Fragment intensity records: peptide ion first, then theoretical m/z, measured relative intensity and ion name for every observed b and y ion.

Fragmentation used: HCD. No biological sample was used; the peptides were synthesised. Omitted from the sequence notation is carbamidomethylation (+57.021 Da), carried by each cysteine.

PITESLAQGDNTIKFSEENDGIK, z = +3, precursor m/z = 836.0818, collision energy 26
147.113 5 y1
211.144 36 b2
312.192 15 b3
317.218 8 y3
441.234 11 b4
528.266 7 b5
583.788 8 y10^2
641.350 8 b6
747.875 10 y13^2
804.373 8 y7
833.900 16 y15^2
891.405 6 y8
897.929 18 y16^2
933.447 45 y17^2
989.989 19 y18^2
1033.505 33 y19^2
1038.474 15 y9
1098.027 20 y20^2
1148.551 100 y21^2
1166.569 10 y10
1205.093 8 y22^2
1494.743 6 y13

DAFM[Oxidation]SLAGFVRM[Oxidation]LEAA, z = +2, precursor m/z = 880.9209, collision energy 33
161.092 12 y2
187.071 23 b2
290.135 4 y3
334.140 100 b3
403.219 4 y4
481.175 43 b4
568.207 21 b5
606.298 6 b11^2
679.815 5 b12^2
681.291 9 b6
706.355 28 y6
736.357 1 b13^2
752.328 7 b7
805.424 16 y7
809.350 3 b8
952.492 9 y8
956.418 2 b9
1009.514 51 y9
1080.551 53 y10
1193.635 13 y11
1211.588 3 b11
1280.667 23 y12
1358.623 3 b12
1427.702 3 y13

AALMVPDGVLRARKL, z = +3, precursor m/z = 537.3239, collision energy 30
132.102 5 y1
143.081 10 b2
256.166 22 b3
260.197 2 y2
387.206 6 b4
456.809 26 y8^2
486.274 2 b5
514.322 2 y9^2
562.849 100 y10^2
612.383 75 y11^2
675.887 1 b13^2
677.903 91 y12^2
734.445 33 y13^2
769.964 3 y14^2

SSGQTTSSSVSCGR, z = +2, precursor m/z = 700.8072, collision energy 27
175.071 19 b2
232.140 8 y2
360.151 23 b4
392.171 10 y3
461.199 18 b5
479.203 46 y4
578.271 11 y5
613.775 22 y12^2
649.279 8 b7
665.304 29 y6
752.336 44 y7
839.368 78 y8
940.415 77 y9
1041.463 100 y10

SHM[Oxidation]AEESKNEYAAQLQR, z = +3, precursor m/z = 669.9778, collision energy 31
175.119 14 y1
225.098 100 b2
303.178 10 y2
372.134 20 b3
416.262 12 y3
443.171 8 b4
458.695 2 b8^2
515.717 7 b9^2
544.320 20 y4
572.213 12 b5
580.238 13 b10^2
610.823 6 y10^2
615.357 52 y5
654.339 9 y11^2
661.770 5 b11^2
686.394 80 y6
697.288 5 b12^2
701.256 16 b6
718.860 4 y12^2
783.381 6 y13^2
788.288 11 b7
818.900 20 y14^2
849.458 59 y7
853.378 3 b15^2
892.418 29 y15^2
916.383 7 b8
978.500 40 y8
1092.543 40 y9
1220.638 4 y10
1307.670 4 y11
1436.713 1 y12

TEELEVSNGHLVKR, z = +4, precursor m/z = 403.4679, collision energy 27
175.119 8 y1
231.098 16 b2
275.168 1 y7^3
303.214 4 y2
304.179 4 y8^3
326.716 8 y5^2
337.202 2 y9^3
355.227 15 y6^2
360.140 28 b3
402.282 8 y3
412.248 23 y7^2
455.764 100 y8^2
473.224 15 b4
505.299 28 y9^2
515.366 14 y4
569.820 4 y10^2
602.267 12 b5
626.362 1 y11^2
652.425 4 y5
701.335 1 b6
709.447 6 y6
823.490 1 y7
910.522 1 y8

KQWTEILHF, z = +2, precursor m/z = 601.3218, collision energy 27
166.086 7 y1
257.161 16 b2
303.145 97 y2
380.205 2 y6^2
416.229 27 y3
443.240 12 b3
518.782 81 b8^2
529.313 13 y4
537.274 8 y8^2
544.288 4 b4
658.356 18 y5
673.330 10 b5
759.404 36 y6
786.414 25 b6
899.499 99 b7
945.483 100 y7
1036.557 4 b8
1073.542 42 y8

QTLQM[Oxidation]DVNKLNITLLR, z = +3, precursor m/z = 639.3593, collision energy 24
175.119 7 y1
230.114 25 b2
288.203 7 y2
343.198 8 b3
365.235 4 y6^2
401.287 22 y3
485.824 15 y8^2
502.335 90 y4
537.766 6 b9^2
542.846 31 y9^2
592.380 17 y10^2
615.419 46 y5
649.893 60 y11^2
707.872 5 b12^2
723.411 96 y12^2
729.462 100 y6
787.440 67 y13^2
842.546 34 y7
843.982 93 y14^2